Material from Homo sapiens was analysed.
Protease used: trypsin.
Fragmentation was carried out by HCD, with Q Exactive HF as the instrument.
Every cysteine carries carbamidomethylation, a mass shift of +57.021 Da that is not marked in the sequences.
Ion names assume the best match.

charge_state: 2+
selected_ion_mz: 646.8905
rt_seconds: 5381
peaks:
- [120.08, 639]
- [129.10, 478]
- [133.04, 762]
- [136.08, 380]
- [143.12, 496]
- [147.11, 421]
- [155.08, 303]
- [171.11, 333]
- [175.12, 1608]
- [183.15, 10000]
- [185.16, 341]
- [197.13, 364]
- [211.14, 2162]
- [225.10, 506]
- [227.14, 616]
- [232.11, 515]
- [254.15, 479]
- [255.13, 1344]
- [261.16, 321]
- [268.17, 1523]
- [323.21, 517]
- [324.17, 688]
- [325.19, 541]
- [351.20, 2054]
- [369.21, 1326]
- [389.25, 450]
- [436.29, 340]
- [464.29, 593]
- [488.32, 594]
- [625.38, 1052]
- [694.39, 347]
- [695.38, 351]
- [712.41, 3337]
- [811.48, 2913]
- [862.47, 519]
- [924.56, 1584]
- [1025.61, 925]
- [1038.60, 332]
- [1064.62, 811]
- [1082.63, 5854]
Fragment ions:
175.12 y1
389.25 y3
488.32 y4
625.38 y5
712.41 y6
811.48 y7
924.56 y8
1025.61 y9
1082.63 y10
211.14 b2
268.17 b3
369.21 b4
694.39 y6-H2O
695.38 y6-NH3
1064.62 y10-H2O
351.20 b4-H2O
464.29 b5-H2O
183.15 a2
143.12 internal LG-CO
171.11 internal LG
225.10 internal SH
324.17 internal VSH
Peptide call: [+26.0157]-ALGTLVSHVTLR
How sure: 80%